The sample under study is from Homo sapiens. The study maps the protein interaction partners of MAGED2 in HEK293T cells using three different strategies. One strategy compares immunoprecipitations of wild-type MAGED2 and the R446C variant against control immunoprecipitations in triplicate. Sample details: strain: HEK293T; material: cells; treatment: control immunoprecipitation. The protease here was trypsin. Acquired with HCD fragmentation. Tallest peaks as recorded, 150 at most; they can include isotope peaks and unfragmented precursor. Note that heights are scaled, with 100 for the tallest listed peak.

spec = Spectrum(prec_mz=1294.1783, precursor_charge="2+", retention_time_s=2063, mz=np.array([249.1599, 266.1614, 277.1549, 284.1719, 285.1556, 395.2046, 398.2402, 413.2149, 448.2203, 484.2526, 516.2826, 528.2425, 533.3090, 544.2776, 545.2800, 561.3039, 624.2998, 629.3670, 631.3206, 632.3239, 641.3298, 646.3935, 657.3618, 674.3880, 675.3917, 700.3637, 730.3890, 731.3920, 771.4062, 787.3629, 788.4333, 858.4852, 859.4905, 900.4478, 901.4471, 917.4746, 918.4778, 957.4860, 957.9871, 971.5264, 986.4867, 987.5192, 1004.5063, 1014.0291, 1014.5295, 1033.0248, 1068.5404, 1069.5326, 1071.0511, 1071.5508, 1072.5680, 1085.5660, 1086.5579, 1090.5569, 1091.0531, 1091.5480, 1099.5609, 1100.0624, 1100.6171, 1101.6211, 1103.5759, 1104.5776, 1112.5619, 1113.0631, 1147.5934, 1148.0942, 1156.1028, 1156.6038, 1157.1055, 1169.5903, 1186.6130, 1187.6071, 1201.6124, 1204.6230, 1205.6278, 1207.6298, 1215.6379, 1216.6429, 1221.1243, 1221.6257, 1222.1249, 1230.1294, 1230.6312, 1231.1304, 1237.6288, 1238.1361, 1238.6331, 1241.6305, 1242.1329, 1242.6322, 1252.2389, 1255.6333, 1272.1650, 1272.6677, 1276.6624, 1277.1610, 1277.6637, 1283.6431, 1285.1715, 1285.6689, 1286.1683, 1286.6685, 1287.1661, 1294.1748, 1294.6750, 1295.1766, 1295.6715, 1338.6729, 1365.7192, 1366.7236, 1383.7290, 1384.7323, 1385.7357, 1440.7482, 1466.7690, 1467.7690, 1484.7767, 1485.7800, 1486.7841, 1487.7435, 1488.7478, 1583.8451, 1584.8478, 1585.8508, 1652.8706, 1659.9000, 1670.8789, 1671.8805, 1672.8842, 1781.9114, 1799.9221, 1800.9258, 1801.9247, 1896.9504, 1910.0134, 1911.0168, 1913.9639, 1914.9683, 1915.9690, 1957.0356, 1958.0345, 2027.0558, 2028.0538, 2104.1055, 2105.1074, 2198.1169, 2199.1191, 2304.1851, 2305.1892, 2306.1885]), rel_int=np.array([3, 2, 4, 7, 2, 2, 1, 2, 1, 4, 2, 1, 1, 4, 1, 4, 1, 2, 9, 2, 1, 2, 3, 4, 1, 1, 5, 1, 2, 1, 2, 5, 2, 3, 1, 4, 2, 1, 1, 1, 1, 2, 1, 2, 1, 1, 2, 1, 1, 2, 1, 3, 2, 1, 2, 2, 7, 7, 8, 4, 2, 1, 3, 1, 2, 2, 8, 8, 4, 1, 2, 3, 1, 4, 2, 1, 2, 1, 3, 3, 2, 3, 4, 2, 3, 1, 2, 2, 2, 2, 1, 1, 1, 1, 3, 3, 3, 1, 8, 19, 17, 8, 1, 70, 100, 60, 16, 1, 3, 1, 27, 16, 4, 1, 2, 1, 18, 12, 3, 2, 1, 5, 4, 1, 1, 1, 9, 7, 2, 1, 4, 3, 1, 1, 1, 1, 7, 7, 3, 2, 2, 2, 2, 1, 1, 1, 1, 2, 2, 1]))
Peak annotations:
  284.17 y2 +HK
  413.21 y3 +E
  484.25 y4 +A
  631.32 y5 +F
  730.39 y6 +V
  858.49 y7 +K
  987.52 y8 +E
  1100.62 y9 +L
  1215.64 y10 +D
  1383.73 y12 +PA
  1484.78 y13 +T
  1583.85 y14 +V
  1670.88 y15 +S
  1799.92 y16 +E
  1913.96 y17 +N
  957.49 y17^2
  2027.06 y18 +L
  1014.03 y18^2
  1071.05 y19^2 +N
  2198.12 y20 +G
  1099.56 y20^2
  1156.10 y21^2 +I
  1237.63 y22^2 +Y
  277.15 b2 +LY
  561.30 b5 +IGN
  674.39 b6 +L
  788.43 b7 +N
  917.47 b8 +E
  1004.51 b9 +S
  1103.58 b10 +V
  1204.62 b11 +T
  1487.74 b14 +PAD
  1957.04 b18
  2104.11 b19 +F
  2304.19 b21 +AE
  1221.12 b22^2 +H
  266.16 y2-18
  395.20 y3-18
  1365.72 y12-18
  1466.77 y13-18
  1652.87 y15-18
  1781.91 y16-18
  1896.95 y17-17
  1090.56 y20-18^2
  1091.05 y20-17^2
  1147.59 y21-17^2
  544.28 b5-17
  657.36 b6-17
  771.41 b7-17
  1085.57 b10-18
  1186.61 b11-18
  1187.61 b11-17
  249.16 a2
  533.31 a5
  646.39 a6
  1285.17 prec-18^2
  1285.67 prec-17^2
  1294.17 prec^2
  285.16 internal IGN
  398.24 internal IGNL
  448.22 internal YIGN
  545.28 b5-17 isotope
  632.32 y5 isotope
  675.39 b6 isotope
  731.39 y6 isotope
  859.49 y7 isotope
  918.48 b8 isotope
  957.99 y17^2 isotope
  1014.53 y18^2 isotope
  1071.55 y19^2 isotope
  1091.55 y20-17^2 isotope
  1100.06 y20^2 isotope
  1101.62 y9 isotope
  1104.58 b10 isotope
  1148.09 y21-17^2 isotope
  1156.60 y21^2 isotope
  1157.11 y21^2 2nd isotope
  1205.63 b11 isotope
  1216.64 y10 isotope
  1221.63 b22^2 isotope
  1222.12 b22^2 2nd isotope
  1238.14 y22^2 isotope
  1238.63 y22^2 2nd isotope
  1286.17 prec-17^2 isotope
  1286.67 prec-17^2 2nd isotope
  1287.17 prec-17^2 3rd isotope
  1294.68 prec^2 isotope
  1295.18 prec^2 2nd isotope
  1295.67 prec^2 3rd isotope
  1366.72 y12-18 isotope
  1384.73 y12 isotope
  1385.74 y12 2nd isotope
  1467.77 y13-18 isotope
  1485.78 y13 isotope
  1486.78 y13 2nd isotope
  1488.75 b14 isotope
  1584.85 y14 isotope
  1585.85 y14 2nd isotope
  1671.88 y15 isotope
  1672.88 y15 2nd isotope
  1800.93 y16 isotope
  1801.92 y16 2nd isotope
  1914.97 y17 isotope
  1915.97 y17 2nd isotope
  1958.03 b18 isotope
  2028.05 y18 isotope
  2105.11 b19 isotope
  2199.12 y20 isotope
  2305.19 b21 isotope
  2306.19 b21 2nd isotope
Top candidate: LYIGNLNESVTPADLEKVFAEHK
Conf.: 99%
Alternatives: none close
Mods: none
Formula: C117H183N29O37
Theoretical neutral mass: 2586.3330 Da
Matched intensity: 91%
Organism: Homo sapiens
Stretches of unproven order: P12-A13